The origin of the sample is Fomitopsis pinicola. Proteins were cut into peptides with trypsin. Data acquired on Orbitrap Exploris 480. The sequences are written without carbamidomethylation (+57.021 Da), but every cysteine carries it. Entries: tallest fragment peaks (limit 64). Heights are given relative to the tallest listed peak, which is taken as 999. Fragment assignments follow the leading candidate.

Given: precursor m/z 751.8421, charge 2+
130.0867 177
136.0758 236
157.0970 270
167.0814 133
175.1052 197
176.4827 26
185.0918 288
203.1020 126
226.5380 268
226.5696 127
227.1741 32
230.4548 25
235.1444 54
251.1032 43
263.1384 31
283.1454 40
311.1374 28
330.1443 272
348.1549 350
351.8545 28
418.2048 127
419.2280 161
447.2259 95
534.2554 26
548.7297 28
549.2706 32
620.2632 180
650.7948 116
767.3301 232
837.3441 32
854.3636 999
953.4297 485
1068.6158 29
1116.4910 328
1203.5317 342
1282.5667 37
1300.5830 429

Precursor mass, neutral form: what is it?
Result 1501.670 Da; calc: (m/z − 1.00728) × 2.

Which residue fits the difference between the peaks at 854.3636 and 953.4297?
It works out to 99.0661, which fits valine (V) (residue mass 99.0684).

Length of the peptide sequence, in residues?
Peptide length = 13 residues.

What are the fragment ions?
418.2048 is y3 +NER; 620.2632 is y5 +SD; 767.3301 is y6 +F; 854.3636 is y7 +S; 953.4297 is y8 +V; 1116.4910 is y9 +Y; 1203.5317 is y10 +S; 1300.5830 is y11 +P; 650.7948 is y11(2+); 203.1020 is b2 +TT; 837.3441 is y7-NH3; 1282.5667 is y11-H2O; 185.0918 is b2-H2O; 175.1052 is a2; 235.1444 is internal-YV-CO; 251.1032 is internal-SY; 263.1384 is internal-YV; 330.1443 is internal-PSY-H2O; 348.1549 is internal-PSY; 447.2259 is internal-PSYV; 534.2554 is internal-PSYVS; 136.0758 is imm(Y)

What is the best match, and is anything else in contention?
1. TTPSYVSFSDNER (prob. 99%)

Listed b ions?
b2.

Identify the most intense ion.
m/z 854.3636 is y7: the last 7 residues (SFSDNER), charge 1+.

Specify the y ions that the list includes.
y3, y5, y6, y7, y8, y9, y10 and y11.